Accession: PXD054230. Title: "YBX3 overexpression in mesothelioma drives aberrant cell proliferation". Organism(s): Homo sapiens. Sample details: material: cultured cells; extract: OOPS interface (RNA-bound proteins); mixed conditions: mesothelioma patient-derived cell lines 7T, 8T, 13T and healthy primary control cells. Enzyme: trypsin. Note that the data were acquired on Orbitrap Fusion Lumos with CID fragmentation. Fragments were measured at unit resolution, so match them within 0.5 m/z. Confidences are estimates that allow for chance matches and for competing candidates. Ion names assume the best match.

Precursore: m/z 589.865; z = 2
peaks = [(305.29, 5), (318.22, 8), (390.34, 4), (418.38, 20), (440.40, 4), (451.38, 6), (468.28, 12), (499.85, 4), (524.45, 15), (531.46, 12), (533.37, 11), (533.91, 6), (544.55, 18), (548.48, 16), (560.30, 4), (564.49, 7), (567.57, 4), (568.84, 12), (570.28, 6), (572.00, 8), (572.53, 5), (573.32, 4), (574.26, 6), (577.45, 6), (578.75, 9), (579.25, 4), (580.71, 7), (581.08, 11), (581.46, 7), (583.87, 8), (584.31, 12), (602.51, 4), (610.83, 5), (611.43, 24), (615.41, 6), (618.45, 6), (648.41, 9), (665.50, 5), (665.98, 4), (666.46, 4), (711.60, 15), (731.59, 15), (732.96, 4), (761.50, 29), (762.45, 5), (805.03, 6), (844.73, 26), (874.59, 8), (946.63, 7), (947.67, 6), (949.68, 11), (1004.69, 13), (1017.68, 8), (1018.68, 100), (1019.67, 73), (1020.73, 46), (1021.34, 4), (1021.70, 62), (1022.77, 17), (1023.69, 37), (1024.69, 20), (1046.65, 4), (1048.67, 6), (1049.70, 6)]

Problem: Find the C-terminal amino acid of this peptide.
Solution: Arginine, i.e. R.

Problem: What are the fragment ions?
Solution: y5 at 648.41, y6 at 761.50, b1 at 418.38, b2 at 531.46, b3 at 618.45, b4 at 731.59, b5 at 844.73, b6 at 1004.69, y2-NH3 at 318.22, a1 at 390.34, precursor-H2O++ at 581.08, y6 iso1 at 762.45

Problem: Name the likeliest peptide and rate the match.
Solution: (tmtpro)-LISLIC(cam)R
Confidence: near certain, 98%
Could also be: nothing close

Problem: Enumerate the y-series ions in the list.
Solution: y5 and y6.

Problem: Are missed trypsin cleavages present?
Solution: None.